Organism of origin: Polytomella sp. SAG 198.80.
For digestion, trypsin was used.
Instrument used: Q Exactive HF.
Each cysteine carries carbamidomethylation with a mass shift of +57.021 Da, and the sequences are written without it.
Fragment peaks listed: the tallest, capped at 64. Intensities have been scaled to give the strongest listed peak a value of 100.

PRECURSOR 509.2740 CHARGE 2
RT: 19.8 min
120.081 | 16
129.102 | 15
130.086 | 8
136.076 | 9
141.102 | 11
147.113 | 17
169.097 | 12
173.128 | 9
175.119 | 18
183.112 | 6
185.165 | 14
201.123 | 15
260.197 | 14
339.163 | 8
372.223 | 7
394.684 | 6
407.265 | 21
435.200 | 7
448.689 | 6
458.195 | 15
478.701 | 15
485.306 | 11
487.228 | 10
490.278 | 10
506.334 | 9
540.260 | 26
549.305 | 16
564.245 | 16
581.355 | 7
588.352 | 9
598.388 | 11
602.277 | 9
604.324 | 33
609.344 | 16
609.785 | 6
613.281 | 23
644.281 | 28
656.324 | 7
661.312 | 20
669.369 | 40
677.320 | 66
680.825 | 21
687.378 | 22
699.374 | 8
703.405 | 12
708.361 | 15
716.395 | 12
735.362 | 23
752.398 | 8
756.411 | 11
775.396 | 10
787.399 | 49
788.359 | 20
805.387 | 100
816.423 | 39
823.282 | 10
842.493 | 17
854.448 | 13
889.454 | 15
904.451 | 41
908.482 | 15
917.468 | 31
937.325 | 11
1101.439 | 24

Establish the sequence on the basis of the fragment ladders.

The uncharged mass of the precursor at m/z 509.2740 (2+) is 1016.533 Da.

y-ion ladder, read starting at the C-terminus, from H2O plus a proton (19.018):
y1 175.119: +156.101 = R
y3 435.200: +260.081 = a gap that fits E + M (order open)
y4 564.245: +129.045 = E
y5 677.320: +113.075 = L/I
y6 805.387: +128.067 = Q
y7 904.451: +99.064 = V
From the final y ion to the full peptide (MH+): 113.09 = L/I

Together the steps give LVQLE[260.081 Da]R, with each open stretch written as its mass. Leu and Ile weigh the same, so both are written L.

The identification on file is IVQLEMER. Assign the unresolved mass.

Gap 260.081 -> ME (260.083)
Calculated mass 1016.532 Da; observed 1016.533 Da.

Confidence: firm, 99%
Annotation:
175.12  y_1
435.20  y_3
564.25  y_4
677.32  y_5
339.16  y_5(2+)
805.39  y_6
904.45  y_7
788.36  y_6-NH3
394.68  y_6-NH3(2+)
185.17  a_2